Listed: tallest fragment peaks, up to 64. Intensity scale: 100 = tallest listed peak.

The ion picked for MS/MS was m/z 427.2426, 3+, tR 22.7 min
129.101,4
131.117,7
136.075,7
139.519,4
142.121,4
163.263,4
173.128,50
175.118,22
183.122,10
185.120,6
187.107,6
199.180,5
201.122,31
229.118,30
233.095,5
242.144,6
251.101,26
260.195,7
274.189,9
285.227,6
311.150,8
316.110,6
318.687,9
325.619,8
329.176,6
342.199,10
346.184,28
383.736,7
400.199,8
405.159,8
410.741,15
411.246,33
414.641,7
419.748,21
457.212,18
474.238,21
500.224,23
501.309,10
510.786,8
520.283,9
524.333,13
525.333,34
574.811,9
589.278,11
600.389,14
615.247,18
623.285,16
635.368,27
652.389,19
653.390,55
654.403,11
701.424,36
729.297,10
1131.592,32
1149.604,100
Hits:
  LQAEHTVNIVR, 0.99
Mods: none
Chemical formula: C55H94N18O17
Error: +1.2 ppm
Share of listed intensity explained: 27%
Cleavages seen: 6 of 10
Neutral mass: 1278.706 Da
Residues the ladder does not order: L1-E4, N8-I9
Fragment ions: 175.118 -> y1, 274.189 -> y2, 410.741 -> y7-18(2+), 419.748 -> y7(2+), 501.309 -> y4, 510.786 -> y9-18(2+), 574.811 -> y10-18(2+), 600.389 -> y5, 701.424 -> y6, 1149.604 -> y10-17

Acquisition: This sample is of Drosophila melanogaster origin. The sample: strain: S2 cells; material: nuclear extract; extract: immunoprecipitation eluate. Digested with trypsin. Instrument | Orbitrap Fusion Lumos.